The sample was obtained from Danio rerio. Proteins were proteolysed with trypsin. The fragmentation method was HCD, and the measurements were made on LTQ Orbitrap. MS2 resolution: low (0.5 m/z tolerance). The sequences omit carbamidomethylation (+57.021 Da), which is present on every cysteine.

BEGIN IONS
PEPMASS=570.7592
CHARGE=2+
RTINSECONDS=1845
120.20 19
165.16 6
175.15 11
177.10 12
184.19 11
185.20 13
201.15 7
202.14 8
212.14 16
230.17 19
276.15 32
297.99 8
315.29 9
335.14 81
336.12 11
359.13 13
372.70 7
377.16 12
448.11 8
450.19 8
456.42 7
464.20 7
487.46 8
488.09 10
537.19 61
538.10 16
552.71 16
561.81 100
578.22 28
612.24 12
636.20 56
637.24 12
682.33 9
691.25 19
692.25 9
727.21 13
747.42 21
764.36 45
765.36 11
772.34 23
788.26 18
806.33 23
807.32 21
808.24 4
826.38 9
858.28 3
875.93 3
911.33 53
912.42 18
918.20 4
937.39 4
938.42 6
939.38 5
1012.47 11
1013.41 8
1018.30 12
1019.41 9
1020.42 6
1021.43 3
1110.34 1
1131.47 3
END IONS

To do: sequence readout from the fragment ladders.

Precursor (2+) at m/z 570.7592: neutral mass 1139.504 Da.

The y ions, taken from the C-terminus, build up from water plus a proton (19.018):
y1 175.15: +156.13 = R
y2 335.14: +159.99 = C(+57.02)
y3 450.19: +115.05 = D
y4 537.19: +87.00 = S
y5 636.20: +99.01 = V
y6 764.36: +128.16 = K/Q
y7 911.33: +146.97 = F
y8 1012.47: +101.14 = T
Remainder from the last y ion to MH+: 128.04 = K/Q

b ladder, starting at 1.007 for a proton, read from the N-terminus:
b2 230.17: +229.16 = a gap, perhaps D + N, or K/Q + T
b3 377.16: +146.99 = F
b? 691.25: +314.09 = a gap, perhaps K/Q + W
b? 806.33: +115.08 = D
Remainder from the last b ion to MH+ minus water: 316.17 = a gap, perhaps C(+57.02) + R

For the matched peptide, QTFQVSDCR, the calculated mass is 1139.503 Da. Caveat: nothing in these steps tells K from Q.

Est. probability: 0.99
Peak assignments: [(120.20, "immonium F"), (175.15, "y(1)"), (202.14, "a(2)"), (212.14, "b(2)-H2O"), (230.17, "b(2)"), (335.14, "y(2)"), (359.13, "b(3)-H2O"), (377.16, "b(3)"), (450.19, "y(3)"), (456.42, "y(7)^2+"), (537.19, "y(4)"), (538.10, "y(4) 13C"), (561.81, "p-H2O^2+"), (636.20, "y(5)"), (637.24, "y(5) 13C"), (691.25, "b(6)"), (692.25, "b(6) 13C"), (764.36, "y(6)"), (765.36, "y(6) 13C"), (788.26, "b(7)-H2O"), (806.33, "b(7)"), (911.33, "y(7)"), (912.42, "y(7) 13C"), (938.42, "a(8)"), (1012.47, "y(8)"), (1013.41, "y(8) 13C")]